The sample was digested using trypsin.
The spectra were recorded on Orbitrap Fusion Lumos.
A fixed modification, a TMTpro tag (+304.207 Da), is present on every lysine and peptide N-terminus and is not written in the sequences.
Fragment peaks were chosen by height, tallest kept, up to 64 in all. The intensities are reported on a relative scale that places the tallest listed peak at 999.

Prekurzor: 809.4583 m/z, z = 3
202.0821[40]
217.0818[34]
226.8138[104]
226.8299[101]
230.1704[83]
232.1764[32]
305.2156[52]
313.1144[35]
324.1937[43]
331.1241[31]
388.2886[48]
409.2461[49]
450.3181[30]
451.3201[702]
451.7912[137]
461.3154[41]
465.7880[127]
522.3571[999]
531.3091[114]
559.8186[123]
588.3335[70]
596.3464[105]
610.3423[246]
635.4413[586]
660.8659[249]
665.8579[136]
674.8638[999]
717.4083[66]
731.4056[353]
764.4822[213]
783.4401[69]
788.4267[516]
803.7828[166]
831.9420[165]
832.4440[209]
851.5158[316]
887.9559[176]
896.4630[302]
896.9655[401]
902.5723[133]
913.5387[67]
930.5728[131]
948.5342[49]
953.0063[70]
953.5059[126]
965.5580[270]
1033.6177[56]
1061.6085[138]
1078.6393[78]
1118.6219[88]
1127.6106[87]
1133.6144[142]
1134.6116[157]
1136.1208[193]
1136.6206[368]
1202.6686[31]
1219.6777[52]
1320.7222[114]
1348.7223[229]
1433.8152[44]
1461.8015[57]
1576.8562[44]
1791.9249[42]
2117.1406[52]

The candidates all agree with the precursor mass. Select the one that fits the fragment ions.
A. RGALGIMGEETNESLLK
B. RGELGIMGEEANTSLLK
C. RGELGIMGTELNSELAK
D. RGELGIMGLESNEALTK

Final answer: C, RGELGIMGTELNSELAK. Match counts for b and y ions: 3 for A, 11 for B, 27 for C and 10 for D.

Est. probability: 0.99
Fragment ions:
internal NS: 202.0821
internal SE: 217.0818
cleaved tag: 305.2156
internal NSE-H2O: 313.1144
b3++: 324.1937
internal NSE: 331.1241
b5++: 409.2461
y1+: 451.3201
b1+: 461.3154
b6++: 465.7880
y2+: 522.3571
b7++: 531.3091
b8++: 559.8186
b9++: 610.3423
y3+: 635.4413
b10-H2O++: 665.8579
b10++: 674.8638
b11++: 731.4056
y4+: 764.4822
b12++: 788.4267
precursor-NH3+++: 803.7828
b13++: 831.9420
b13++ isotope: 832.4440
y5+: 851.5158
b14-NH3++: 887.9559
b14++: 896.4630
b14++ isotope: 896.9655
a6+: 902.5723
b6-NH3+: 913.5387
b6+: 930.5728
y6-NH3+: 948.5342
b15++: 953.0063
b15++ isotope: 953.5059
y6+: 965.5580
a7+: 1033.6177
b7+: 1061.6085
y7+: 1078.6393
b8+: 1118.6219
b9+: 1219.6777
a10+: 1320.7222
b10+: 1348.7223
a11+: 1433.8152
b11+: 1461.8015
b14+: 1791.9249